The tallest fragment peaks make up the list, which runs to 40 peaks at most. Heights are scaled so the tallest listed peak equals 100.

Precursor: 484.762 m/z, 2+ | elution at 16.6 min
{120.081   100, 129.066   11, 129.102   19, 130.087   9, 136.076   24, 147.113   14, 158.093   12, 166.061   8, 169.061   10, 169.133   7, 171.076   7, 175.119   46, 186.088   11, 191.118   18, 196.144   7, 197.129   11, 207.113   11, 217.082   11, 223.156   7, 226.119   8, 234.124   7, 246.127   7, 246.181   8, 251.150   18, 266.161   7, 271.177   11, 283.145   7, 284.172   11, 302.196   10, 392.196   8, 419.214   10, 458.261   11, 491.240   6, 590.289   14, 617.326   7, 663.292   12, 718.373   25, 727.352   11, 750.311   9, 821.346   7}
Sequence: LHTEEAIR [probable]
Molecular formula: C41H69N13O14
Calculated monoisotopic mass: 967.5087 Da
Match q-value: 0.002
Protein match: Myosin light chain kinase, smooth muscle (Mylk, Q6PDN3)
Marked peaks:
y1-NH3: 158.093
y1: 175.119
a2: 223.156
b2: 251.150
y2-NH3: 271.177
y7-H2O²⁺: 419.214
y5: 617.326
y6: 718.373

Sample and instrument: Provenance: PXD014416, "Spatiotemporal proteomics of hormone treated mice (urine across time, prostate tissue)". Sampled organism(s): Mus musculus. Digested with trypsin. Spectra were recorded on Q Exactive using HCD fragmentation.